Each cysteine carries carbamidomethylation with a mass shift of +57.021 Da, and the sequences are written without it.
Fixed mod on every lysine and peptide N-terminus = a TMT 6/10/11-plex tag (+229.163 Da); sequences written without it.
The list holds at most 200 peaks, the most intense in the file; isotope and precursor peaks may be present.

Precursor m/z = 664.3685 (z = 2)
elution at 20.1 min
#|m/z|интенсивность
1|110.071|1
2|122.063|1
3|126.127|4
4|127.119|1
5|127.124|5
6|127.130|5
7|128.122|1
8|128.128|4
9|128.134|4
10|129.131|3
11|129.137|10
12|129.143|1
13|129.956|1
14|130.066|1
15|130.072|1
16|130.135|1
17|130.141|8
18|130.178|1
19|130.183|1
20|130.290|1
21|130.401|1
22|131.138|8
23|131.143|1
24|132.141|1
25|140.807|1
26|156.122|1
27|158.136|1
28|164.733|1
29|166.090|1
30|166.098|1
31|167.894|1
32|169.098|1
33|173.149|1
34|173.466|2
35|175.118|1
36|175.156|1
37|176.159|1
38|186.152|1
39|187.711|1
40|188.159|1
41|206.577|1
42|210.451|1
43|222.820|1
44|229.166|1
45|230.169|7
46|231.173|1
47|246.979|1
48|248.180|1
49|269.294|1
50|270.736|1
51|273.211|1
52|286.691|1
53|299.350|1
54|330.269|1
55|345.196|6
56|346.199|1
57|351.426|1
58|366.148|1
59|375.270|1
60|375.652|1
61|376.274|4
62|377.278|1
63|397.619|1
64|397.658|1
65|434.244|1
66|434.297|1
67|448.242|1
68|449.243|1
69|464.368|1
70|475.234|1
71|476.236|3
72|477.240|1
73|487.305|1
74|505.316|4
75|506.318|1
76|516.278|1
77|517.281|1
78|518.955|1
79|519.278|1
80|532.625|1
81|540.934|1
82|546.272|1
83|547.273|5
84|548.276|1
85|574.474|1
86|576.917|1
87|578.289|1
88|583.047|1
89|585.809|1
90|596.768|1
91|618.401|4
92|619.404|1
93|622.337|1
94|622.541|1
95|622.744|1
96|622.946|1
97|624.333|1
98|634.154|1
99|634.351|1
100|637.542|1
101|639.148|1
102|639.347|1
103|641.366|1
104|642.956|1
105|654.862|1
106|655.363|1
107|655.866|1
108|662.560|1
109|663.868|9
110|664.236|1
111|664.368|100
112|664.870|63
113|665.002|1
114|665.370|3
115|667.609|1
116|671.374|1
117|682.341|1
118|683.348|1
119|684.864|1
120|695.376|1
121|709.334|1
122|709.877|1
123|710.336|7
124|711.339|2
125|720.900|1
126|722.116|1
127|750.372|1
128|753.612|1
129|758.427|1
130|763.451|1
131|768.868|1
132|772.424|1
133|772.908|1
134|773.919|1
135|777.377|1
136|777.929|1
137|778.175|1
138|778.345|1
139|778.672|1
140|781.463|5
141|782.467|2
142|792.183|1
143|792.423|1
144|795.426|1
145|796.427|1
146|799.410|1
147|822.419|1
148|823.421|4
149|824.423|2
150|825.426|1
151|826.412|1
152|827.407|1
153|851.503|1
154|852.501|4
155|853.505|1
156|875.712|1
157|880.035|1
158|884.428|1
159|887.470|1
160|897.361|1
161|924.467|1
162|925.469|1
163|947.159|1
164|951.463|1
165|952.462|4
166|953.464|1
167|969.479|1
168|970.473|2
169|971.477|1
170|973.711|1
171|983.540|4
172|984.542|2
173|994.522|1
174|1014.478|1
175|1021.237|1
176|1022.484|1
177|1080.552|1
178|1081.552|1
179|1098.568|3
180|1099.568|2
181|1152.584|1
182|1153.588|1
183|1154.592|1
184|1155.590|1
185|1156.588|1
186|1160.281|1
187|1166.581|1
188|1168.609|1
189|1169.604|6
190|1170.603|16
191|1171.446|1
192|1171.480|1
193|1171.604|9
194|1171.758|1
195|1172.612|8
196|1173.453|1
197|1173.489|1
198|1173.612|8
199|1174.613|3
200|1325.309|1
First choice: DMAYIEK 0.99
Elemental formula: C54[13C]8H100N10[15N]2O17S
Mass error: -2.6 ppm
Explained intensity: 75%
Backbone bonds with an ion: 6 of 6
Protein: homocitrate synthase (CTHT_0044760, G0S969)
Location: 144-150
Measured neutral mass: 1326.722 Da
Identified fragments:
- reporter ion, 126.127
- reporter ion, 127.119
- reporter ion, 127.124
- reporter ion, 127.130
- reporter ion, 128.122
- reporter ion, 128.128
- reporter ion, 128.134
- reporter ion, 129.131
- reporter ion, 129.137
- reporter ion, 129.143
- reporter ion, 130.135
- reporter ion, 130.141
- reporter ion, 131.138
- reporter ion, 131.143
- reporter ion 13C, 132.141
- intact tag, 230.169
- intact tag 13C, 231.173
- b1, 345.196
- b1 13C, 346.199
- int MAY, 366.148
- y1, 376.274
- y1 13C, 377.278
- a2, 448.242
- a2 13C, 449.243
- b2, 476.236
- b2 13C, 477.240
- y2-18, 487.305
- y2, 505.316
- y2 13C, 506.318
- a3, 519.278
- b3, 547.273
- b3 13C, 548.276
- y3, 618.401
- y3 13C, 619.404
- precursor-18(2+), 655.363
- precursor-18(2+) 13C, 655.866
- precursor(2+), 664.368
- precursor(2+) 13C, 664.870
- precursor(2+) 13C2, 665.370
- a4, 682.341
- a4 13C, 683.348
- b4, 710.336
- b4 13C, 711.339
- y4-18, 763.451
- y4, 781.463
- y4 13C, 782.467
- a5, 795.426
- a5 13C, 796.427
- b5, 823.421
- b5 13C, 824.423
- b5 13C2, 825.426
- y5, 852.501
- y5 13C, 853.505
- a6, 924.467
- a6 13C, 925.469
- b6, 952.462
- b6 13C, 953.464
- y6, 983.540
- y6 13C, 984.542

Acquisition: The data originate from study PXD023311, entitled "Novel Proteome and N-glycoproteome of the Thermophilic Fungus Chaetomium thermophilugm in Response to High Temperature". The sample derives from Thermochaetoides thermophila. For digestion, trypsin was used. Acquisition: HCD on Q Exactive Plus.